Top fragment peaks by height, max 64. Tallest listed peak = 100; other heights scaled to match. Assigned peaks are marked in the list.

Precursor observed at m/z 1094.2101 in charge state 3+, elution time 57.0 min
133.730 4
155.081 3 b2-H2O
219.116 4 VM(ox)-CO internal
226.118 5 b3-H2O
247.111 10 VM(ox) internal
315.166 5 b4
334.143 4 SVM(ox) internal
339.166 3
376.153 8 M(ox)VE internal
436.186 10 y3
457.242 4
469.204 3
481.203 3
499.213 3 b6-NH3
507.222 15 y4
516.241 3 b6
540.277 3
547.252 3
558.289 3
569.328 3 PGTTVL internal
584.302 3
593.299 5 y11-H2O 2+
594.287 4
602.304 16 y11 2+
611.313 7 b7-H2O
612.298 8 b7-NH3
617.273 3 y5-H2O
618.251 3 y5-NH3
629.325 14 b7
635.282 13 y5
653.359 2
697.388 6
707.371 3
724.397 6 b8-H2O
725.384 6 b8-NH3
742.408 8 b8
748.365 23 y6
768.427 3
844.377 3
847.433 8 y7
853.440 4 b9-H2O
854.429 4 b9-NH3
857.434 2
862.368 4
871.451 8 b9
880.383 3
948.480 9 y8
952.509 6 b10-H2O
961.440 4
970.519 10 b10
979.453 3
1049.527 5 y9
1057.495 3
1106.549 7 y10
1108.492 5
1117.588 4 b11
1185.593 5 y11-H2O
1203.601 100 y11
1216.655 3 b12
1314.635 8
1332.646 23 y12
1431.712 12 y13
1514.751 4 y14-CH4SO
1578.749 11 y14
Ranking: {"ATAASNLIEVFVDGQSVM(ox)VEPGTTVLQAC(cam)EK": "99%"}
Elemental formula: C140H230N36O50S2; Backbone bonds with an ion: 20 of 30; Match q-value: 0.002; Protein's organism: Homo sapiens; Specificity: one end was not made by the enzyme; Order not shown by the fragments: A1-A4, S5-N6, D13-V17, C29-K31

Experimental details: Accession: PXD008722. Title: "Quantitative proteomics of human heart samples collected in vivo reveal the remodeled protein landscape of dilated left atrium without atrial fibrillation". The sample was prepared from Homo sapiens. Recorded for this sample: material: right atrium biopsy; clinical group: mitral valve regurgitation; fraction: 3. enzyme=trypsin. The spectra come from Q Exactive, and fragmentation was by HCD.